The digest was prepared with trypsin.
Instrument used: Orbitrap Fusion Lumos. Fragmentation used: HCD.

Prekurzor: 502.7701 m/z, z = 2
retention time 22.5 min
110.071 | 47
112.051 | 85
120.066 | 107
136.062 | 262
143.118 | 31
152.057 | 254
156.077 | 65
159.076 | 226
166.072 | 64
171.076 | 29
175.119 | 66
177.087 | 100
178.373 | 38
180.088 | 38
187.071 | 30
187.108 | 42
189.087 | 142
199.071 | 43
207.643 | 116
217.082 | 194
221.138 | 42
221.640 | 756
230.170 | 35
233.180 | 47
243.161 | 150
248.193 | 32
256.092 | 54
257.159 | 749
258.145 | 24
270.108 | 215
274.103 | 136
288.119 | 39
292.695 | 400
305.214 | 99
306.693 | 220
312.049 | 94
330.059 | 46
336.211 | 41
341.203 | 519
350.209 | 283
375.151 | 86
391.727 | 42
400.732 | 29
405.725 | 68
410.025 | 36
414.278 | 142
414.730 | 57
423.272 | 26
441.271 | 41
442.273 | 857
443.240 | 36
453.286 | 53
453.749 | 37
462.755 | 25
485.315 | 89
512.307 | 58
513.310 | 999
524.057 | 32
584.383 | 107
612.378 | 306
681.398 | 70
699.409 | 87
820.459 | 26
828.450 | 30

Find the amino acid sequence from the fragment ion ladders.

Neutral mass 1003.526 Da (precursor m/z 502.7701, 2+).

b ions: N-terminus first, starting mass one proton (1.007):
b1 442.273: +441.266 = H with the terminal +304.21
b2 513.310: +71.037 = A
b3 612.378: +99.068 = V
b4 699.409: +87.031 = S
b5 828.450: +129.041 = E
Interval from the last b ion to the full peptide (MH+ less H2O): 158.07 = tentatively A + S, or G + T, order unknown

Together the steps give [+304.2071]-HAVSE(158.07 Da), with each open stretch written as its mass.

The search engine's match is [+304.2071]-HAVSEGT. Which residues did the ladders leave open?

158.07: GT, 158.069 by calculation
Peptide mass: 1003.526 Da (calculated).

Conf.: 0.98
Peak labels: 120.066: y(1), 177.087: y(2), 442.273: b(1), 513.310: b(2), 612.378: b(3), 699.409: b(4), 350.209: b(4)++, 828.450: b(5), 414.730: b(5)++, 443.240: b(6)++, 159.076: y(2)-H2O, 288.119: y(3)-H2O, 375.151: y(4)-H2O, 681.398: b(4)-H2O, 341.203: b(4)-H2O++, 405.725: b(5)-H2O++, 414.278: a(1), 485.315: a(2), 584.383: a(3), 187.071: internal-EG, 187.108: internal-VS, 189.087: internal-SE-CO, 199.071: internal-SE-H2O, 217.082: internal-SE, 256.092: internal-SEG-H2O, 258.145: internal-AVS, 274.103: internal-SEG, 110.071: immonium H, 305.214: tag ion